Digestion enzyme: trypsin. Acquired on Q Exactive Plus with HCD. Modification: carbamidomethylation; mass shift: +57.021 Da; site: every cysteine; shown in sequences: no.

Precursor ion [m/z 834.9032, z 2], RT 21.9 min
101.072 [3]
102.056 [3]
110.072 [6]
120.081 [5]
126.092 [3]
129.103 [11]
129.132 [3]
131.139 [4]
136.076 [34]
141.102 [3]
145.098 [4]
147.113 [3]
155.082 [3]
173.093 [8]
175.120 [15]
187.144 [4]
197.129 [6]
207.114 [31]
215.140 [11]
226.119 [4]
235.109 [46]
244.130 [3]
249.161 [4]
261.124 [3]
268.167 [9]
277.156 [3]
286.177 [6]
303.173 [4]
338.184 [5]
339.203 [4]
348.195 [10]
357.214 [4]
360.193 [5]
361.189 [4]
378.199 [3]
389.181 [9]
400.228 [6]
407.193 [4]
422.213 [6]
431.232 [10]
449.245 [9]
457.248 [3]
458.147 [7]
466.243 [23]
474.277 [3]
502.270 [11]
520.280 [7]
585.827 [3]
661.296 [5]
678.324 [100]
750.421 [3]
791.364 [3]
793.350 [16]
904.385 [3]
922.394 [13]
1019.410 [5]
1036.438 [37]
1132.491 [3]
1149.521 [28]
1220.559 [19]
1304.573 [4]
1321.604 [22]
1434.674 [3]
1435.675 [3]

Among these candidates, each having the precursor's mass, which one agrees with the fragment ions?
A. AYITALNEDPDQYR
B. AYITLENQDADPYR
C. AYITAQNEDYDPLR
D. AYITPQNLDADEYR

Answer: A, AYITALNEDPDQYR.

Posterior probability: 99%
Fragment annotation: 101.072 [imm. Q] | 102.056 [imm. E] | 136.076 [imm. Y] | 145.098 [internal TA-CO] | 155.082 [internal TA-H2O] | 173.093 [internal TA] | 175.120 [y(1)] | 187.144 [internal IT-CO] | 197.129 [internal IT-H2O] | 207.114 [a(2)] | 215.140 [internal IT] | 235.109 [b(2)] | 249.161 [internal YI-CO] | 268.167 [internal ITA-H2O] | 277.156 [internal YI] | 286.177 [internal ITA] | 338.184 [y(2)] | 348.195 [b(3)] | 360.193 [internal YIT-H2O] | 378.199 [internal YIT] | 431.232 [b(4)-H2O] | 449.245 [b(4)] | 466.243 [y(3)] | 502.270 [b(5)-H2O] | 520.280 [b(5)] | 678.324 [y(5)] | 793.350 [y(6)] | 904.385 [y(7)-H2O] | 922.394 [y(7)] | 1019.410 [y(8)-NH3] | 1036.438 [y(8)] | 1132.491 [y(9)-NH3] | 1149.521 [y(9)] | 1220.559 [y(10)] | 1304.573 [y(11)-NH3] | 1321.604 [y(11)]